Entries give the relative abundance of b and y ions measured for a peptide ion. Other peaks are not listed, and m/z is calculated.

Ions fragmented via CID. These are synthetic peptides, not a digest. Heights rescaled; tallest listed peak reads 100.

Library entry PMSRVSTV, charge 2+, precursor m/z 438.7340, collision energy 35
[219.134, 11%] [y(2)], [229.101, 16%] [b(2)], [306.166, 3%] [y(3)], [329.671, 8%] [b(6)++], [380.195, 32%] [b(7)++]
[390.208, 5%] [y(7)++], [472.234, 5%] [b(4)], [561.336, 3%] [y(5)], [571.302, 11%] [b(5)], [648.367, 100%] [y(6)]
[658.334, 19%] [b(6)], [759.382, 16%] [b(7)], [779.408, 30%] [y(7)]

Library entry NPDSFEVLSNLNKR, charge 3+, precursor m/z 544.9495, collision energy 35
[212.103, 3%] [b(2)], [322.696, 6%] [y(5)++], [366.212, 22%] [y(6)++], [414.162, 3%] [b(4)], [422.754, 31%] [y(7)++]
[472.288, 44%] [y(8)++], [530.341, 9%] [y(4)], [536.809, 53%] [y(9)++], [610.343, 16%] [y(10)++], [644.384, 3%] [y(5)]
[653.859, 100%] [y(11)++], [711.373, 75%] [y(12)++], [731.416, 3%] [y(6)], [759.899, 28%] [y(13)++]

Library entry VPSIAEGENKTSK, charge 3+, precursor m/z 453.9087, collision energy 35
[197.128, 7%] [b(2)], [289.169, 3%] [y(5)++], [382.201, 10%] [y(7)++], [482.241, 8%] [y(9)++], [538.783, 3%] [y(10)++]
[582.299, 37%] [y(11)++], [597.324, 4%] [b(6)], [630.825, 100%] [y(12)++]

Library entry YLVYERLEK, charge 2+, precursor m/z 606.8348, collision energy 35
[276.155, 3%] [y(2)], [277.155, 47%] [b(2)], [376.223, 11%] [b(3)], [389.239, 2%] [y(3)], [419.227, 4%] [y(6)++]
[468.761, 76%] [y(7)++], [525.303, 28%] [y(8)++], [533.782, 1%] [b(8)++], [539.286, 1%] [b(4)], [545.341, 21%] [y(4)]
[668.329, 4%] [b(5)], [674.383, 25%] [y(5)], [824.430, 6%] [b(6)], [837.446, 100%] [y(6)], [936.515, 96%] [y(7)]
[937.514, 52%] [b(7)], [1049.599, 4%] [y(8)], [1066.557, 34%] [b(8)]

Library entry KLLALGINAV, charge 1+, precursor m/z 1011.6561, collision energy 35
[355.270, 8%] [b(3)], [426.307, 9%] [b(4)], [539.392, 35%] [b(5)], [586.356, 12%] [y(6)], [596.413, 20%] [b(6)]
[657.393, 7%] [y(7)], [709.497, 91%] [b(7)], [770.477, 5%] [y(8)], [823.540, 39%] [b(8)], [883.561, 4%] [y(9)]
[894.577, 100%] [b(9)]

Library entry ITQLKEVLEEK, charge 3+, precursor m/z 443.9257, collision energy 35
[147.113, 1%] [y(1)], [215.139, 7%] [b(2)], [259.645, 2%] [y(4)++], [276.155, 7%] [y(2)], [343.198, 2%] [b(3)]
[357.213, 3%] [b(6)++], [405.198, 3%] [y(3)], [406.747, 4%] [b(7)++], [437.748, 16%] [y(7)++], [456.282, 2%] [b(4)]
[463.289, 1%] [b(8)++], [494.290, 9%] [y(8)++], [518.282, 11%] [y(4)], [527.811, 2%] [b(9)++], [558.319, 29%] [y(9)++]
[584.377, 1%] [b(5)], [592.332, 2%] [b(10)++], [608.843, 100%] [y(10)++], [617.350, 2%] [y(5)], [713.419, 3%] [b(6)]
[746.393, 4%] [y(6)], [812.488, 2%] [b(7)]

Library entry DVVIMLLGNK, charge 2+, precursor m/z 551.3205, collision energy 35
[215.103, 44%] [b(2)], [261.156, 12%] [y(2)], [272.676, 4%] [y(5)++], [314.171, 66%] [b(3)], [318.177, 63%] [y(3)]
[394.739, 2%] [y(7)++], [427.255, 53%] [b(4)], [431.261, 34%] [y(4)], [444.273, 18%] [y(8)++], [493.807, 3%] [y(9)++]
[544.345, 29%] [y(5)], [558.296, 20%] [b(5)], [671.380, 69%] [b(6)], [675.386, 79%] [y(6)], [784.464, 92%] [b(7)]
[788.470, 100%] [y(7)], [841.485, 18%] [b(8)], [887.538, 85%] [y(8)], [955.528, 9%] [b(9)]

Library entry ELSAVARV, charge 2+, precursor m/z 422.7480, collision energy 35
[243.134, 9%] [b(2)], [274.187, 19%] [y(2)], [301.685, 11%] [y(6)++], [330.166, 2%] [b(3)], [345.224, 100%] [y(3)]
[364.208, 8%] [b(7)++], [401.203, 3%] [b(4)], [444.293, 40%] [y(4)], [500.271, 4%] [b(5)], [515.330, 18%] [y(5)]
[602.362, 22%] [y(6)], [727.410, 2%] [b(7)]

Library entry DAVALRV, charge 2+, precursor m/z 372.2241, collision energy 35
[118.086, 5%] [y(1)], [187.071, 37%] [b(2)], [274.187, 8%] [y(2)], [279.192, 16%] [y(5)++], [286.140, 46%] [b(3)]
[313.685, 10%] [b(6)++], [314.711, 2%] [y(6)++], [357.177, 29%] [b(4)], [387.271, 37%] [y(3)], [458.309, 100%] [y(4)]
[470.261, 6%] [b(5)], [557.377, 73%] [y(5)], [626.362, 22%] [b(6)]